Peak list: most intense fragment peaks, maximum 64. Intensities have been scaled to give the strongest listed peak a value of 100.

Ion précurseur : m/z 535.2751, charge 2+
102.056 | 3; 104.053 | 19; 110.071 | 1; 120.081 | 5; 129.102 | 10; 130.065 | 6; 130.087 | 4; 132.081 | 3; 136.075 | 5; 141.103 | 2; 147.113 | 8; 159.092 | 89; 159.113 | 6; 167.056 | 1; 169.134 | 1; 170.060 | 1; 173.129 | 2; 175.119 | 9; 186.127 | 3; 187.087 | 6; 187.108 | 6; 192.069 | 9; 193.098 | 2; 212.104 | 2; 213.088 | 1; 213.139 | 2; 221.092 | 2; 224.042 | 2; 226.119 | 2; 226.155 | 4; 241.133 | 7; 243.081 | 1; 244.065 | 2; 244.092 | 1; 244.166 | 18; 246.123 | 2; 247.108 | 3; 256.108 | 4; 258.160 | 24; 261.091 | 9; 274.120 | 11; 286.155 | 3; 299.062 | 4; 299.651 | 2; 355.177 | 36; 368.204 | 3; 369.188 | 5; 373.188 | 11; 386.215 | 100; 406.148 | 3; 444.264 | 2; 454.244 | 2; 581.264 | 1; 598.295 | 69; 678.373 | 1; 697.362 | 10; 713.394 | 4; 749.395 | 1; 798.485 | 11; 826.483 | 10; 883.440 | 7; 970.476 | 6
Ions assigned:
175.119 → y1 +R
386.215 → y3 +PN
598.295 → y5 +PD
299.651 → y5(2+)
697.362 → y6 +V
883.440 → y7 +W
970.476 → y8 +S
187.108 → b2 +VS
373.188 → b3 +W
368.204 → y3-18
369.188 → y3-17
581.264 → y5-17
355.177 → b3-18
454.244 → b4-18
159.113 → a2
212.104 → int PN
213.088 → int PD
246.123 → int SW-28
256.108 → int SW-18
258.160 → int WV-28
274.120 → int SW
286.155 → int WV
159.092 → W immonium
Candidates, best first:
- VSWVPDPNR: 99%
PTMs: none
Formula: C48H72N14O14
Theoretical neutral mass: 1068.5352 Da
Error: +0.4 ppm
Matched intensity: 69%
Backbone bonds with an ion: 6 of 8
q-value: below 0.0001
From protein: Isochorismatase (dhbB, P45743)
Residues: 22-30
Measured neutral mass: 1068.536 Da
Residues whose order the peaks leave open: P5-D6, P7-N8

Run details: The material is from Bacillus subtilis subsp. subtilis str. 168. Sample conditions: strain: 168. The peptides result from digestion with trypsin. Data were collected on Q Exactive.